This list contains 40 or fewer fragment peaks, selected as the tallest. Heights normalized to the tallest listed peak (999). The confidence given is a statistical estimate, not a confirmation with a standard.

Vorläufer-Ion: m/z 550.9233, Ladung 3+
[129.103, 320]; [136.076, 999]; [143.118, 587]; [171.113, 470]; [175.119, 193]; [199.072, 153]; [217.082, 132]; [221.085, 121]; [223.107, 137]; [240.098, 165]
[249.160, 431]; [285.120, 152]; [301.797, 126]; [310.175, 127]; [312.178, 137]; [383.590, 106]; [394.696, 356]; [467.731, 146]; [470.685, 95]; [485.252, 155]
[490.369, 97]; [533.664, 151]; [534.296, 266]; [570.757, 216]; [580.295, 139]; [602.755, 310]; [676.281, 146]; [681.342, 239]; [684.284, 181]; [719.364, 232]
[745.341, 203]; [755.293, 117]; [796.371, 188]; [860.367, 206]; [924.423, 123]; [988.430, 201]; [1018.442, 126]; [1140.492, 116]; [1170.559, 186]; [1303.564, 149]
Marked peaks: 175.12 (y(1)+) | 312.18 (y(2)+) | 745.34 (y(6)+) | 860.37 (y(7)+) | 988.43 (y(8)+) | 602.76 (y(10)++) | 684.28 (y(11)++) | 171.11 (b(2)+) | 534.30 (b(5)+) | 580.30 (y(5)-CH4SO+) | 681.34 (y(6)-CH4SO+) | 796.37 (y(7)-CH4SO+) | 924.42 (y(8)-CH4SO+) | 570.76 (y(10)-CH4SO++) | 1303.56 (y(11)-CH4SO+) | 143.12 (a(2)+) | 199.07 (SE-H2O internal) | 217.08 (SE internal) | 136.08 (imm(Y))
Leading candidate: VAIYSEQDTGQM[Oxidation]HR
Estimated confidence: firm
Runners-up: -
Formula: C68H107N21O25S
Precursor mass error: +0.8 ppm
Explained intensity: 59%
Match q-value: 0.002
Protein: Pyruvate carboxylase, mitochondrial (PC, P11498)
Position in protein: 64-77
Species: Homo sapiens
Observed mass: 1649.748 Da
Stretches of unproven order: V1-A2, T9-M12

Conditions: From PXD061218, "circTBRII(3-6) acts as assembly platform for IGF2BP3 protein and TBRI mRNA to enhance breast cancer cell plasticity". Sampled organism(s): Homo sapiens. The sample: strain: MDA-MB-231; material: cell lysate; extract: RNA pull-down with biotinylated antisense probe, on-bead tryptic digest. Digestion: trypsin. Which instrument and fragmentation? Orbitrap Exploris 480 and HCD.